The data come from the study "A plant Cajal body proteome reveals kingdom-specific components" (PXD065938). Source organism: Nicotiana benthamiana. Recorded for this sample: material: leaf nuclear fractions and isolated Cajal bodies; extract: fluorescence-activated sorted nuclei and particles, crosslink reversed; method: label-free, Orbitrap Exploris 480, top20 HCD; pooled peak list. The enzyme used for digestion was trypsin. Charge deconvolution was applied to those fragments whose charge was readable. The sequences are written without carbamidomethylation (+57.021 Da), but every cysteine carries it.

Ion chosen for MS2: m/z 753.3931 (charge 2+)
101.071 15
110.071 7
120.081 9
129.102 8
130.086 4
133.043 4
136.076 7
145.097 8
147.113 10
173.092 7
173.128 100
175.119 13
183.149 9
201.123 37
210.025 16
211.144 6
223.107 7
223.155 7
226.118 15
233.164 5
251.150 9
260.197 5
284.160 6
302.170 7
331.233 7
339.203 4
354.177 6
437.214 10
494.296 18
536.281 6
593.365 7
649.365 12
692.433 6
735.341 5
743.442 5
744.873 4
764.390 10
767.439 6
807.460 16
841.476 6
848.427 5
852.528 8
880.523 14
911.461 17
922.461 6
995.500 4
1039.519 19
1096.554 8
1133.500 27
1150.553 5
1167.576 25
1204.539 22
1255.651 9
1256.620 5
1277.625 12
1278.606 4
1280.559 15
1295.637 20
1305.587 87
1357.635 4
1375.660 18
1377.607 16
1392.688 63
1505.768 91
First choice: LPQQQFDLVFDR [confident]
Modifications: none; Chemical formula: C69H104N18O20; Calculated monoisotopic mass: 1504.7674 Da; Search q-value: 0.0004
What each peak is: 1505.768 [parent] | 1392.688 [y11] | 1167.576 [y9] | 1295.637 [y10] | 1039.519 [y8] | 1375.660 [y11-NH3] | 911.461 [y7] | 101.071 [Imm-Q] | 175.119 [y1] | 649.365 [y5] | 1277.625 [y10-H2O] | 764.390 [y6] | 437.214 [y3] | 183.149 [a2] | 120.081 [Imm-F] | 536.281 [y4] | 354.177 [int. PQQ] | 211.144 [b2] | 1150.553 [y9-NH3] | 1278.606 [y10-NH3] | 744.873 [parent-NH3++] | 339.203 [b3]